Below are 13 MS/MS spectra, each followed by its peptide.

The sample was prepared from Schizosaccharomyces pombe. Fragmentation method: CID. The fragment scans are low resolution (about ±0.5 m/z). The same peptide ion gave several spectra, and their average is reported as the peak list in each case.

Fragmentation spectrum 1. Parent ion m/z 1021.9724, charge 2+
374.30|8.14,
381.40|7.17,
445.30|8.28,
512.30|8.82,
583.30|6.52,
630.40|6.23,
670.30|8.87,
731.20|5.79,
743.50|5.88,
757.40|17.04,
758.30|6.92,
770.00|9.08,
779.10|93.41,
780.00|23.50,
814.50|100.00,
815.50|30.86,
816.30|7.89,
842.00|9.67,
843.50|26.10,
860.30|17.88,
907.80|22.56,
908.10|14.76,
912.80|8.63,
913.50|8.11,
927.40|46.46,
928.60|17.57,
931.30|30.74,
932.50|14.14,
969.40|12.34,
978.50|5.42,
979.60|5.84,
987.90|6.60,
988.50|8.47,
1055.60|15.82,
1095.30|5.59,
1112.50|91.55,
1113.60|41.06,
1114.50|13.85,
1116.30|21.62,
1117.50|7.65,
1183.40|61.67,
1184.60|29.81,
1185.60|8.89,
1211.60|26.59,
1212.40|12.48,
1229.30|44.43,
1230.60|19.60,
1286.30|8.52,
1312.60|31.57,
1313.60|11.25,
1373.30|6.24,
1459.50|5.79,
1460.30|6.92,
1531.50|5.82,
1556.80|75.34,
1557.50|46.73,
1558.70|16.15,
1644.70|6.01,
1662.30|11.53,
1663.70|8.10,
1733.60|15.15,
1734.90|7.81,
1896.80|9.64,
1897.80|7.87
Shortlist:
#1 EVEEPFEAGQIGSSAMAYK, high
Elemental formula: C89H135N21O32S | Intensity explained: 78% | Protein's organism: Schizosaccharomyces pombe
Labelled peaks: 381.40: y3+, 512.30: y4+, 583.30: y5+, 670.30: y6+, 731.20: b6+, 757.40: y7+, 758.30: y7+ iso1, 770.00: y15-H2O++, 779.10: y15++, 814.50: y8+, 815.50: y8+ iso1, 843.50: y16++, 860.30: b7+, 907.80: y17++, 913.50: b8-H2O+, 927.40: y9+, 928.60: y9+ iso1, 931.30: b8+, 988.50: b9+, 1055.60: y10+, 1095.30: y11-NH3+, 1112.50: y11+, 1113.60: y11+ iso1, 1116.30: b10+, 1117.50: b10+ iso1, 1183.40: y12+, 1184.60: y12+ iso1, 1211.60: b11-H2O+, 1212.40: b11-H2O+ iso1, 1229.30: b11+, 1286.30: b12+, 1312.60: y13+, 1313.60: y13+ iso1, 1459.50: y14+, 1531.50: b15+, 1556.80: y15+, 1644.70: b16-H2O+, 1733.60: b17+, 1896.80: b18+, 1897.80: b18+ iso1

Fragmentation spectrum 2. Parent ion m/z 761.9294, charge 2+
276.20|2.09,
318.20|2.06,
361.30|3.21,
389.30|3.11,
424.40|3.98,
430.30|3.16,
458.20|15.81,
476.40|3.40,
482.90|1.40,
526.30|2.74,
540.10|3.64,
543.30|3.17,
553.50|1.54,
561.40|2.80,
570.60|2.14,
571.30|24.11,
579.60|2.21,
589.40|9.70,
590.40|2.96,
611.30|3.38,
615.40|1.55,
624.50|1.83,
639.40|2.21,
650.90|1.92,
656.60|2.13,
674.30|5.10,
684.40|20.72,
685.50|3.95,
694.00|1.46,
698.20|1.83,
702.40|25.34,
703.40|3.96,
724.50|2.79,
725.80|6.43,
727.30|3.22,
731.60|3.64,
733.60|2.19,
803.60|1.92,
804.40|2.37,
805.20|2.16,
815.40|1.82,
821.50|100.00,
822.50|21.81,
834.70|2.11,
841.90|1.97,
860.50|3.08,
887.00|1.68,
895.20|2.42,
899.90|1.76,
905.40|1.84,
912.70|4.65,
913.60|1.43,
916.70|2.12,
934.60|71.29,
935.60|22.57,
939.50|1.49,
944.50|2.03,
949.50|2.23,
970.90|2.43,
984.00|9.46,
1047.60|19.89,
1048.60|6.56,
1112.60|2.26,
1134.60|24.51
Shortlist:
#1 AGFLSILPIAEYTK, high
Elemental formula: C73H115N15O20 | Intensity explained: 81% | Protein's organism: Schizosaccharomyces pombe
Labelled peaks: 276.20: b3+, 361.30: a4+, 389.30: b4+, 458.20: b5-H2O+, 476.40: b5+, 561.40: a6+, 571.30: b6-H2O+, 589.40: b6+, 590.40: b6+ iso1, 611.30: y5+, 684.40: b7-H2O+, 685.50: b7-H2O+ iso1, 702.40: b7+, 703.40: b7+ iso1, 724.50: y6+, 804.40: y7-NH3+, 821.50: y7+, 822.50: y7+ iso1, 912.70: b9+, 913.60: b9+ iso1, 916.70: y8-H2O+, 934.60: y8+, 935.60: y8+ iso1, 1047.60: y9+, 1048.60: y9+ iso1, 1112.60: b11+, 1134.60: y10+

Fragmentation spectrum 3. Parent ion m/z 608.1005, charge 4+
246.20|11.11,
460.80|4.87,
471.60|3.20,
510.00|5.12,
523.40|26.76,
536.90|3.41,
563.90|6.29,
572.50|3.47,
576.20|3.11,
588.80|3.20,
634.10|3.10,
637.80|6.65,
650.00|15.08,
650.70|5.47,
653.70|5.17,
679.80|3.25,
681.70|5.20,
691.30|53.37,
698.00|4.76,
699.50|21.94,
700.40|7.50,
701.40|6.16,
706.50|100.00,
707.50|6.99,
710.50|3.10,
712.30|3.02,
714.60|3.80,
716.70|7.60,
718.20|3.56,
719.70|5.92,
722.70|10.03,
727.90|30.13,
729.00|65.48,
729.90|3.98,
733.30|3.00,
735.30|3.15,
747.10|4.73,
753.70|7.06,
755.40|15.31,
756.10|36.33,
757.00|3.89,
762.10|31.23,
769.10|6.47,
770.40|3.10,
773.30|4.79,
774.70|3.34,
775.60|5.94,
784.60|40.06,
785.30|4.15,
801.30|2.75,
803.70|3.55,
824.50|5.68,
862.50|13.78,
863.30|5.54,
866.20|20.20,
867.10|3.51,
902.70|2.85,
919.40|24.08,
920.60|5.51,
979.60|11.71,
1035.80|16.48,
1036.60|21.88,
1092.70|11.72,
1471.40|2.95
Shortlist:
#1 FHLLDGDKISTALVGYLNILVK, high
Elemental formula: C114H185N27O31 | Intensity explained: 68% | Protein's organism: Schizosaccharomyces pombe
Labelled peaks: 246.20: y2+, 510.00: y9++, 523.40: b15+++, 563.90: b10++, 650.00: b12++, 691.30: b19+++, 699.50: y6+, 700.40: y6+ iso1, 706.50: b13++, 729.00: b20+++, 756.10: b14++, 762.10: b21+++, 770.40: a7+, 784.60: b15++, 862.50: y7+, 866.20: b16++, 919.40: y8+, 920.60: y8+ iso1, 979.60: b18++, 1035.80: b19++, 1092.70: b20++

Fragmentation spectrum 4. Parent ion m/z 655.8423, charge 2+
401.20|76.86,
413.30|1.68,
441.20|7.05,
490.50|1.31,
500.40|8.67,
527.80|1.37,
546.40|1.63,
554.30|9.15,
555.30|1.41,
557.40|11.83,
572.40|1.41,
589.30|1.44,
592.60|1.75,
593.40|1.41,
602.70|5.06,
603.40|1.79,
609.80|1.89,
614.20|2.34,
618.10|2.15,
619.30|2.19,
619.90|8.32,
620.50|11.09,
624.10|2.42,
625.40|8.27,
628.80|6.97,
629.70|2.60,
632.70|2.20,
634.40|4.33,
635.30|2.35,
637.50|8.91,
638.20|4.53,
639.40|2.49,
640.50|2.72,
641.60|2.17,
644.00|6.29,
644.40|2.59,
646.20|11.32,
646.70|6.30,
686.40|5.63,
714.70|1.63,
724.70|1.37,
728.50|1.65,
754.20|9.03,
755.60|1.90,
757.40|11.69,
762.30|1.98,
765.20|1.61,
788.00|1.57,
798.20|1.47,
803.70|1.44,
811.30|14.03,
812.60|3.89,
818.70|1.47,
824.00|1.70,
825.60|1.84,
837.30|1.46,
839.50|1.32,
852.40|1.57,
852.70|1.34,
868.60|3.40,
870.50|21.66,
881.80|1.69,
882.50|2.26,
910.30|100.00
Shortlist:
#1 C(pyrocam)IAIIAEGVPER, high
Intensity explained: 66% | Protein's organism: Schizosaccharomyces pombe
Labelled peaks: 401.20: y3+, 441.20: b4+, 500.40: y4+, 554.30: b5+, 555.30: b5+ iso1, 557.40: y5+, 625.40: b6+, 686.40: y6+, 754.20: b7+, 757.40: y7+, 811.30: b8+, 870.50: y8+, 882.50: a9+, 910.30: b9+

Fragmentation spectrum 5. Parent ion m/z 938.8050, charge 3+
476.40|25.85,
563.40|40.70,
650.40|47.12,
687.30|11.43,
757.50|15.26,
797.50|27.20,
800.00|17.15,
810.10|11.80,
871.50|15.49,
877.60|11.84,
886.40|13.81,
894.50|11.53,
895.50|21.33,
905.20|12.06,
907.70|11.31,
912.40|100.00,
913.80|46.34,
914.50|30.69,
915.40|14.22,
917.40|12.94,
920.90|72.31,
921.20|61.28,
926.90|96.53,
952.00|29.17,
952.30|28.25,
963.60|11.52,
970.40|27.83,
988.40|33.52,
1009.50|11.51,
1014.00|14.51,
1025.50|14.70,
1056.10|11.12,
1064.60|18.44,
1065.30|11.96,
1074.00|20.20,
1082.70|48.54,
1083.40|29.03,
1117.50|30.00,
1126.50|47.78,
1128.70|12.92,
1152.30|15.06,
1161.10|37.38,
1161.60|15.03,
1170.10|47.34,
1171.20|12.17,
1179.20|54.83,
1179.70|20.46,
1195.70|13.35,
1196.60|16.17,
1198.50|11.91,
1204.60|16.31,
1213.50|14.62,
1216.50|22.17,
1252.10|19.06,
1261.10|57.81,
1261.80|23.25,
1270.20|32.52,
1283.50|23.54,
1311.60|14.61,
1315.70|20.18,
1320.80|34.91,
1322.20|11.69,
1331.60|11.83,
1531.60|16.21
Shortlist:
#1 ALSSVTQTTVEVDSLSNGIDFSSSITR, high
Elemental formula: C118H196N32O47 | Intensity explained: 64% | Protein's organism: Schizosaccharomyces pombe
Labelled peaks: 476.40: y4+, 563.40: y5+, 650.40: y6+, 687.30: b7+, 757.50: b15-H2O++, 797.50: y7+, 800.00: y15++, 810.10: b16++, 871.50: b9-H2O+, 894.50: y8-H2O+, 895.50: b18++ or y8-NH3+, 912.40: y8+, 913.80: y17++, 952.00: b19++, 963.60: y18++, 988.40: b10+, 1009.50: b20++, 1014.00: y19++, 1025.50: y9+, 1064.60: y20++ or y10-H2O+, 1082.70: y10+, 1083.40: b21++, 1117.50: b11+, 1126.50: b22++, 1128.70: y21++, 1161.10: b23-H2O++, 1170.10: b23++, 1179.20: y22++, 1196.60: y11+, 1204.60: b24-H2O++, 1213.50: b24++, 1216.50: b12+, 1261.10: b25-H2O++, 1270.20: b25++, 1283.50: y12+, 1315.70: y25++, 1320.80: b26++, 1331.60: b13+

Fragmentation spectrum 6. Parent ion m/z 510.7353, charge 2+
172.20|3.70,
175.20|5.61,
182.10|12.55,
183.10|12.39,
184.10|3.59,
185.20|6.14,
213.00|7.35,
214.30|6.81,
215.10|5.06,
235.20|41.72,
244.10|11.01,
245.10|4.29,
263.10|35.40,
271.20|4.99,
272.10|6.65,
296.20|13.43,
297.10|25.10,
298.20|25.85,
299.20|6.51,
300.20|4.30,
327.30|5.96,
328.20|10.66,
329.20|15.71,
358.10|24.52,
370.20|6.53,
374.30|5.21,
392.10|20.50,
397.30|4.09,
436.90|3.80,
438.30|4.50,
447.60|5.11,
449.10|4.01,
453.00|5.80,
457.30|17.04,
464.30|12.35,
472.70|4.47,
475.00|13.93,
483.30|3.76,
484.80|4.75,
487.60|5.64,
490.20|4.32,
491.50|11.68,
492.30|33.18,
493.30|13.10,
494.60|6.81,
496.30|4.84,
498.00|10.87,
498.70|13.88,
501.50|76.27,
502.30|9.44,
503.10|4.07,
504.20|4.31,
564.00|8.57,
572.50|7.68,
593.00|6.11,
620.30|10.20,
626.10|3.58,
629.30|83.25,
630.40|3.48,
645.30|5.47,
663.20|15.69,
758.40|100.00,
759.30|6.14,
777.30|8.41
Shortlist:
#1 DFEGDVNPK, high
Elemental formula: C44H65N11O17 | Intensity explained: 51% | Protein's organism: Schizosaccharomyces pombe
Labelled peaks: 235.20: a2+, 244.10: y2+, 263.10: b2+, 358.10: y3+, 392.10: b3+, 449.10: b4+, 457.30: y4+, 501.50: p-H2O++, 629.30: y6+, 630.40: y6+ iso1, 645.30: b6-H2O+, 663.20: b6+, 758.40: y7+, 777.30: b7+

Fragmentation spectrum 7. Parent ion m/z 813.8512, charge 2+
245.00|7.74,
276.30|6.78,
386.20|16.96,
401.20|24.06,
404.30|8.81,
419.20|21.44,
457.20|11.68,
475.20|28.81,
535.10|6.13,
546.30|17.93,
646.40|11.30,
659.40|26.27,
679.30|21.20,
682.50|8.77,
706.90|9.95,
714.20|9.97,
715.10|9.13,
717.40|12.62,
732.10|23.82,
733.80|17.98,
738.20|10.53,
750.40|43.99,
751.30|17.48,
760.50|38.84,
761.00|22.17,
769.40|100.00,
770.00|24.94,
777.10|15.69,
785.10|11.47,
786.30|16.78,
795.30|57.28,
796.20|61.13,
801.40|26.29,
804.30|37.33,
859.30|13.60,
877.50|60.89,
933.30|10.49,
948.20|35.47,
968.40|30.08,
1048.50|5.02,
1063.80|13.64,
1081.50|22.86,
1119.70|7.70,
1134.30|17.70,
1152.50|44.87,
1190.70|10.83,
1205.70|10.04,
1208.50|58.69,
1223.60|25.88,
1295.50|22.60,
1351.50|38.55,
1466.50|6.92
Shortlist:
#1 DESSPYAAM(ox)LAAQDAA, high
Elemental formula: C67H103N17O28S | Intensity explained: 46%
Labelled peaks: 245.00: b2+, 276.30: y3+, 386.20: y4-H2O+, 401.20: b4-H2O+, 404.30: y4+, 419.20: b4+, 457.20: y5-H2O+, 475.20: y5+, 546.30: y6+, 659.40: y7+, 679.30: b6+, 750.40: b7+, 751.30: b7+ iso1, 877.50: y9+, 968.40: b9+, 1081.50: b10+, 1152.50: b11+, 1208.50: y12+, 1223.60: b12+, 1295.50: y13+, 1351.50: b13+, 1466.50: b14+

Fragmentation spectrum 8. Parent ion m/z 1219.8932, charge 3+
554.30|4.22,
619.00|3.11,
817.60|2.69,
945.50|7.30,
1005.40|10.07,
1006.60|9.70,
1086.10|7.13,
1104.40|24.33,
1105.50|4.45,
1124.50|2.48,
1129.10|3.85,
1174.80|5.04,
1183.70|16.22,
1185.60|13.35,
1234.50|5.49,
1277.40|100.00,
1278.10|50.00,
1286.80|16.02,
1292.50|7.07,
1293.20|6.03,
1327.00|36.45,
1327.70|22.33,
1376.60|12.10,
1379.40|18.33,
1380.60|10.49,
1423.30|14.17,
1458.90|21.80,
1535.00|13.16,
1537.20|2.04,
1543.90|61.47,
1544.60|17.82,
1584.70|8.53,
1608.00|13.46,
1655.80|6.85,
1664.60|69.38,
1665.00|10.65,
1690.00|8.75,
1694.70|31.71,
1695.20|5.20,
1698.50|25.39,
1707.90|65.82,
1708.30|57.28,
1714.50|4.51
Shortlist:
#1 GVLGYTEDAVVSTDFC(cam)GDNHSSIFDASAGIQLSPQ, fairly high
Elemental formula: C157H237N41O58S | Intensity explained: 61% | Protein's organism: Schizosaccharomyces pombe
Labelled peaks: 554.30: y5-H2O+, 1005.40: b10+, 1183.70: y22++, 1234.50: y23++, 1277.40: y24++, 1286.80: b24++, 1292.50: b13+, 1327.00: y25++, 1376.60: y26++, 1379.40: b26++, 1423.30: b27++, 1458.90: b28++, 1543.90: b30++, 1584.70: y30++, 1608.00: b31++, 1664.60: b32++, 1694.70: y32++, 1707.90: b33++

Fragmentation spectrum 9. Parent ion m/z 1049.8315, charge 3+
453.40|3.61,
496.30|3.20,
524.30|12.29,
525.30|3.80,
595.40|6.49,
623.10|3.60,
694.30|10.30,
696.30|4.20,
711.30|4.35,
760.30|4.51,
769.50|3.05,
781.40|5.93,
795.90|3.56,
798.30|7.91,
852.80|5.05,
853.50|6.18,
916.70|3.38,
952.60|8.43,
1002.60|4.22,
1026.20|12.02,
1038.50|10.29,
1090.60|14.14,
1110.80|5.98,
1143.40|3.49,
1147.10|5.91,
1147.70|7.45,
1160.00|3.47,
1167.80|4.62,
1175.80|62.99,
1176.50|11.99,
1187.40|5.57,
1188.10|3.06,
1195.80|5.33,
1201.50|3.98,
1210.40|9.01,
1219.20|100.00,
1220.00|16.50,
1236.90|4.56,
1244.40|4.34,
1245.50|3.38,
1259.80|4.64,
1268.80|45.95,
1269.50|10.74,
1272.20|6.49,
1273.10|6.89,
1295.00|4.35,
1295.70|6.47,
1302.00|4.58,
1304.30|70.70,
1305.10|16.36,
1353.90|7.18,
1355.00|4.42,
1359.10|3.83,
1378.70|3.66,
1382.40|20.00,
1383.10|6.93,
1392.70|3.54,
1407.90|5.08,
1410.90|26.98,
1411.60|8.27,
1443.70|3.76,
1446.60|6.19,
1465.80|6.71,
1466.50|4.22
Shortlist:
#1 AANAGGVAVSGLEM(ox)AQNAQFSTWTHAEVDAK, high
Elemental formula: C134H207N39O47S | Intensity explained: 65% | Protein's organism: Schizosaccharomyces pombe
Labelled peaks: 524.30: b7-NH3+, 525.30: b7-NH3+ iso1, 694.30: b9-NH3+, 711.30: b9+, 769.50: y7+, 781.40: b10-NH3+, 798.30: b10+, 952.60: y17++ or b20++, 1026.20: y18++, 1038.50: y9-H2O+, 1090.60: y19++, 1147.10: y20++, 1175.80: y21++, 1210.40: y22-H2O++ or y22-NH3++, 1219.20: y22++, 1268.80: y23++, 1304.30: y24++, 1353.90: y25++, 1382.40: y26++, 1410.90: y27++, 1443.70: b16+, 1465.80: b29++

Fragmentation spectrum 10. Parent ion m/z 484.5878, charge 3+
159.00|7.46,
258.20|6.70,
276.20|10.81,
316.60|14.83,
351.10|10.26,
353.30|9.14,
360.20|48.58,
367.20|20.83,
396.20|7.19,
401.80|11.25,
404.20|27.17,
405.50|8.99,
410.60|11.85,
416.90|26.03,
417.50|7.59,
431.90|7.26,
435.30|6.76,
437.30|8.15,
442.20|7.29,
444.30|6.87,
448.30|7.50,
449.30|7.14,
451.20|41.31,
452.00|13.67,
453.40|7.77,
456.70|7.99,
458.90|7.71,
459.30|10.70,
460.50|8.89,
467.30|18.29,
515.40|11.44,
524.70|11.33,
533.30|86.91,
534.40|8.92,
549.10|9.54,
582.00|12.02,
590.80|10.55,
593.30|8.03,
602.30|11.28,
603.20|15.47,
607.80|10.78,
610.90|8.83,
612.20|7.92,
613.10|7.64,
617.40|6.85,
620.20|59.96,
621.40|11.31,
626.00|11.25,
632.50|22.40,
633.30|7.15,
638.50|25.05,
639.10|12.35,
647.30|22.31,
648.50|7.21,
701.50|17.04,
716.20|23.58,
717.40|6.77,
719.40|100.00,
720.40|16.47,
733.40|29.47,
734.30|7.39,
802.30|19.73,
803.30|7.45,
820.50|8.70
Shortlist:
#1 ASLYNAISVEQTR, high
Elemental formula: C62H102N18O22 | Intensity explained: 58% | Protein's organism: Schizosaccharomyces pombe
Labelled peaks: 159.00: b2+, 258.20: y2-H2O+, 276.20: y2+, 360.20: y6++, 367.20: b7++, 401.80: b8-H2O++, 404.20: y3+, 416.90: y7++, 435.30: b4+, 451.20: b9-H2O++, 524.70: b10++, 533.30: y4+, 534.40: y4+ iso1, 590.80: y10++, 602.30: b6-H2O+, 620.20: b6+, 632.50: y5+, 647.30: y11++, 719.40: y6+, 720.40: y6+ iso1, 733.40: b7+, 734.30: b7+ iso1, 820.50: b8+

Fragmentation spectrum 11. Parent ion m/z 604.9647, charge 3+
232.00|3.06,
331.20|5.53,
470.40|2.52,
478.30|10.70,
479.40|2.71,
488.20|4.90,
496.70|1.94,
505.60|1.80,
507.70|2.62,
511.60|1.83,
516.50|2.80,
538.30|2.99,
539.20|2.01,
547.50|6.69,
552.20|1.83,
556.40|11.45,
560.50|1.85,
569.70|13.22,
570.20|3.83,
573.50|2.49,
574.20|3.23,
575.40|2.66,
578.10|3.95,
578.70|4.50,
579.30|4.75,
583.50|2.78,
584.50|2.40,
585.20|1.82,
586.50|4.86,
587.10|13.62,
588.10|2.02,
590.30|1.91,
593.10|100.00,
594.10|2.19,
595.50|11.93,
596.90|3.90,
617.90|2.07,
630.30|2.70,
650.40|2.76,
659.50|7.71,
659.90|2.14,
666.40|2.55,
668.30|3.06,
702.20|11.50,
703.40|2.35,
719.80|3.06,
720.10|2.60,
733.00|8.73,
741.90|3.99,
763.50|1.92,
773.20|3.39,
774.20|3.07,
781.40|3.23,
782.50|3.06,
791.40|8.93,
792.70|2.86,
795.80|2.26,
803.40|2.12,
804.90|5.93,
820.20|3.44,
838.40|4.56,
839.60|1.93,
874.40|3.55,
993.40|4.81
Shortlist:
#1 GEGLM(ox)VVTATGDSTFVGR, high
Elemental formula: C76H125N21O28S | Intensity explained: 27% | Protein's organism: Schizosaccharomyces pombe
Labelled peaks: 331.20: y3+, 470.40: y9++, 478.30: y4+, 479.40: y4+ iso1, 488.20: b10++, 556.40: y11++, 579.30: y5+, 666.40: y6+, 668.30: b14++, 702.20: b7+, 733.00: b15-H2O++, 741.90: b15++, 781.40: y7+, 791.40: b16++, 803.40: b8+, 838.40: y8+, 839.60: y8+ iso1, 874.40: b9+

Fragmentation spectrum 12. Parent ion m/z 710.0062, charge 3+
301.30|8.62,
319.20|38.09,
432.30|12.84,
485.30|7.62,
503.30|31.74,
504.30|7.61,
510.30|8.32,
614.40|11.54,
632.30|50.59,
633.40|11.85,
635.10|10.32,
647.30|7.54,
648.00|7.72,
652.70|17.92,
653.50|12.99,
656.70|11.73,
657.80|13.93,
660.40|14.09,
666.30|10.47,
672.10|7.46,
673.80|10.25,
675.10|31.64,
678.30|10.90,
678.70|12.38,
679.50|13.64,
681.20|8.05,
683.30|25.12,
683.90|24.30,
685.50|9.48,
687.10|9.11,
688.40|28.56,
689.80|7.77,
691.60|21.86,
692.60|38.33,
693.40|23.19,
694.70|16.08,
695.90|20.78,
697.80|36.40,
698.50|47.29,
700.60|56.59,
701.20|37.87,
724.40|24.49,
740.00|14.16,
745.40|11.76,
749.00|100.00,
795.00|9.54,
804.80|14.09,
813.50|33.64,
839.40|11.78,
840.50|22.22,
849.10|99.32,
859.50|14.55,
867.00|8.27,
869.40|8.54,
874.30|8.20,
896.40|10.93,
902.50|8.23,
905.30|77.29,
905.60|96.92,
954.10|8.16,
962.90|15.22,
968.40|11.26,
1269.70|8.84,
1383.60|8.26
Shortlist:
#1 APQVNTIDEGDENLEAIDGK, high
Elemental formula: C88H142N24O37 | Intensity explained: 50% | Protein's organism: Schizosaccharomyces pombe
Labelled peaks: 319.20: y3+, 432.30: y4+, 485.30: y5-H2O+, 503.30: y5+, 510.30: b5+, 614.40: y6-H2O+, 632.30: y6+, 633.40: y6+ iso1, 683.30: b13-H2O++, 692.60: b13++, 724.40: b7+, 740.00: b14-H2O++, 745.40: y7+, 749.00: b14++, 813.50: b15++, 839.40: b8+, 849.10: b16++, 859.50: y8+, 867.00: y16++, 896.40: b17-H2O++, 905.60: b17++, 954.10: b18-H2O++, 962.90: b18++, 968.40: b9+, 1269.70: b12+, 1383.60: b13+

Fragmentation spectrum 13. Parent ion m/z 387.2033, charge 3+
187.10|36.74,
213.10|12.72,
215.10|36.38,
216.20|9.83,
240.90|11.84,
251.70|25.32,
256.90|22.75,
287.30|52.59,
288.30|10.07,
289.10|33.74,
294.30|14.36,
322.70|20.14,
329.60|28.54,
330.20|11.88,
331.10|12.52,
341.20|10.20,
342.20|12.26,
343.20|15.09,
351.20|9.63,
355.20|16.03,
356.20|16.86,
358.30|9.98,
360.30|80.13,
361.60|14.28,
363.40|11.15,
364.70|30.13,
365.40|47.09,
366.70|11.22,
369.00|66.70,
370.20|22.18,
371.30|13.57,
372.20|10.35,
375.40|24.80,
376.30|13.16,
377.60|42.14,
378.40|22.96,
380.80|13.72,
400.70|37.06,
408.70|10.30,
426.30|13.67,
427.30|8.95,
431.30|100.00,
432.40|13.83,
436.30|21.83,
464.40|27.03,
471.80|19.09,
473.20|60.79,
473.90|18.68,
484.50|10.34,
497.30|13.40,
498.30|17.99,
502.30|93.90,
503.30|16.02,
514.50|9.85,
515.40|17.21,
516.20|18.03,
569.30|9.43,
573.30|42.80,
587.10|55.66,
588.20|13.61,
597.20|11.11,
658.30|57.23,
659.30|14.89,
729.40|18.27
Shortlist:
#1 DVETAAAAAAAAK, high
Elemental formula: C48H82N14O19 | Intensity explained: 57% | Protein's organism: Schizosaccharomyces pombe
Labelled peaks: 187.10: a2+, 215.10: b2+, 251.70: y6++, 287.30: y7++, 289.10: y3+, 294.30: b6++, 322.70: y8++, 342.20: y4-H2O+, 343.20: y4-NH3+, 358.30: y9++, 360.30: y4+, 365.40: b8++, 400.70: b9++, 408.70: y10++, 431.30: y5+, 432.40: y5+ iso1, 436.30: b10++, 471.80: b11++, 473.20: y11++, 502.30: y6+, 503.30: y6+ iso1, 516.20: b5+, 569.30: b6-H2O+, 573.30: y7+, 658.30: b7+, 659.30: b7+ iso1, 729.40: b8+